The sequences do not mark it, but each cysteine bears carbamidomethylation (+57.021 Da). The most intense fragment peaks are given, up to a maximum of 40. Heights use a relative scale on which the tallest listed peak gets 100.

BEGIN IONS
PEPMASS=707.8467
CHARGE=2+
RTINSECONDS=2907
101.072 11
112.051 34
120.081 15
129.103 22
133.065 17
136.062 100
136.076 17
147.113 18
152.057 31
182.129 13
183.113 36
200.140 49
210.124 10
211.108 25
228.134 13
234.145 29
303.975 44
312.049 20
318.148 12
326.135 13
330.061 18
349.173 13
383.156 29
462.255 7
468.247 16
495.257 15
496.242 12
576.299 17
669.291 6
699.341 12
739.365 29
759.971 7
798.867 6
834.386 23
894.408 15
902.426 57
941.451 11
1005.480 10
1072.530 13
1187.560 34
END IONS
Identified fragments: y(1) +K 147.113, y(2) +S 234.145, y(3) +D 349.173, y(4) +L 462.255, y(5) +N 576.299, y(6) +Y 739.365, y(7) +Y 902.426, y(9) +GI 1072.530, y(10) +D 1187.560, b(2) +QV 228.134, y(1)-H2O 129.103, b(2)-H2O 210.124, b(2)-NH3 211.108, b(3)-NH3 326.135, b(4)-NH3 383.156, b(5)-H2O 495.257, b(5)-NH3 496.242, a(1) 101.072, a(2) 200.140, imm. Y 136.076
Possible sequences:
1) QVDGIYYNLDSK, very high
Modifications: none
Calculated mass: 1413.6776 Da
Explained intensity: 49%
Bond coverage: 9 of 11
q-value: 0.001
Precursor neutral mass: 1413.679 Da
Order taken from the database: Q1-V2, G4-I5

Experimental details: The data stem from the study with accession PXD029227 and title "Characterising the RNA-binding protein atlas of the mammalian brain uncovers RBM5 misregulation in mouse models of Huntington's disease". The biological source of the sample is Mus musculus. Sample conditions: material: brain hemisphere dissociated cells; genotype: wild type (R6/2 littermate); treatment: UV cross-linked (254 nm); extract: oligo(dT) pull-down of RNA-bound peptides; method: Q Exactive HF, C18 nanoLC, DDA. Proteins were proteolysed with trypsin. The data were collected using HCD fragmentation.